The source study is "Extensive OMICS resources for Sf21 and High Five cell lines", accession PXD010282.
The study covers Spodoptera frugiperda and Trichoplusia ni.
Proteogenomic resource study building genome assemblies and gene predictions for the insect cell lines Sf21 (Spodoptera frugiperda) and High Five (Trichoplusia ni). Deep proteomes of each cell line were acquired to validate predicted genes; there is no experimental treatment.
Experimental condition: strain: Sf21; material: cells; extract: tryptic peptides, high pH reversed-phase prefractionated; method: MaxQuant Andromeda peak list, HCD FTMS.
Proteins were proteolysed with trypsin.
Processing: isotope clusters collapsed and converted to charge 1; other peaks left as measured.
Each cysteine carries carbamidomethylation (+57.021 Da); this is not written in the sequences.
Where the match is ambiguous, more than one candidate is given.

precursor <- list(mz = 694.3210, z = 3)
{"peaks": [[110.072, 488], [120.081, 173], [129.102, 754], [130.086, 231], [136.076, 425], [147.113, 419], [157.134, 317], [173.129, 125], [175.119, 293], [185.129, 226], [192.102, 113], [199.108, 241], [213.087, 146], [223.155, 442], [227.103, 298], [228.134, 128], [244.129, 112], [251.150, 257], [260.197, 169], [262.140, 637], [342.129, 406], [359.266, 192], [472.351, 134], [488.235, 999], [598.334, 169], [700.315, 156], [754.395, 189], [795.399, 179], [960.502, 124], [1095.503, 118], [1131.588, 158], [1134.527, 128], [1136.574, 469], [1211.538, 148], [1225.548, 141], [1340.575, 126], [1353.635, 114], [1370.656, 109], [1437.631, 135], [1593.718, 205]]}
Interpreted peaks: no ion series assigned
Proposed sequence: unidentified
Neutral mass: 2079.941 Da